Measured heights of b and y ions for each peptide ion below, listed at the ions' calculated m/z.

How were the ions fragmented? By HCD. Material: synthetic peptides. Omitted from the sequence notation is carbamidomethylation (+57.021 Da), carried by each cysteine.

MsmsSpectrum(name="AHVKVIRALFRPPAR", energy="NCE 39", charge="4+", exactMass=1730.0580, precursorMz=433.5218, mz=[508.328,209.103,440.262,475.305,175.119,343.209,464.280,220.634,308.172,432.607,428.761,246.156,399.584,648.419,372.219,554.014,598.872,712.454,298.685,402.764,463.626], rel=[100,97,67,59,48,23,21,11,9,9,5,4,4,4,3,3,2,2,1,1,1], ann=["y13^3","b2","y4","y12^3","y1","y3","y8^2","y4^2","b3","y11^3","y7^2","y2","y10^3","b6","y6^2","y14^3","y10^2","y12^2","y5^2","b7^2","b12^3"])

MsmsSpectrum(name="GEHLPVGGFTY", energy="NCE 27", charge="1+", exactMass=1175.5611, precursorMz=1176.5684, mz=[740.361,437.214,324.130,853.445,633.336,894.447,990.504,995.495,747.378,690.357,534.267,544.240,283.129,643.309], rel=[100,31,28,14,12,12,8,8,6,5,4,3,2,1], ann=["y7","b4","b3","y8","b6","b9","y9","b10","b8","b7","b5","y5","y2","y6"])

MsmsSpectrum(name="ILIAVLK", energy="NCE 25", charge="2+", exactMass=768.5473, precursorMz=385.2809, mz=[543.386,656.471,227.175,430.302,260.197,359.265,147.113,272.197,328.739,340.259,510.365], rel=[100,46,28,16,10,5,3,2,2,1,1], ann=["y5","y6","b2","y4","y2","y3","y1","y5^2","y6^2","b3","b5"])

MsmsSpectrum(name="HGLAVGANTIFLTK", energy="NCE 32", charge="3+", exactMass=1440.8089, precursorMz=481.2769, mz=[379.209,535.299,508.313,248.160,478.277,606.336,621.397,361.245,308.172,722.445,195.088,836.488,720.379,147.113,411.217,268.153,821.426,239.642,964.546,303.672,907.525,624.372,934.510], rel=[100,95,78,46,37,34,31,29,25,21,18,18,17,16,10,8,7,4,4,3,2,1,1], ann=["b4","b6","y4","y2","b5","b7","y5","y3","b3","y6","b2","y7","b8","y1","b9^2","b6^2","b9","b5^2","y9","b7^2","y8","y12^2","b10"])

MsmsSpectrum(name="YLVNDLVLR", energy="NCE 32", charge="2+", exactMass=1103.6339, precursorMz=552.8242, mz=[828.494,729.425,277.155,500.355,615.382,941.578,175.119,387.271,288.203,376.223], rel=[100,63,53,18,14,12,9,9,7,3], ann=["y7","y6","b2","y4","y5","y8","y1","y3","y2","b3"])

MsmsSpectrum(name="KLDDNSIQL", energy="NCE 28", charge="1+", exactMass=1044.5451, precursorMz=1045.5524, mz=[786.399,914.458,472.240,673.315,260.160,357.213,586.283], rel=[100,66,33,29,13,13,10], ann=["b7","b8","b4","b6","y2","b3","b5"])

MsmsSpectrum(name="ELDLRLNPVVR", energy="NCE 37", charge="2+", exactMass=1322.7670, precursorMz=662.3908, mz=[483.814,175.119,854.473,697.436,470.309,584.352,1050.594,597.870,1149.663,358.161,427.272,627.346,476.267,243.134,274.187,541.327], rel=[100,34,16,14,9,9,7,6,6,5,5,5,3,2,2,2], ann=["y8^2","y1","b7","y6","y4","y5","b9","y10^2","b10","b3","y7^2","b5","b8^2","b2","y2","y9^2"])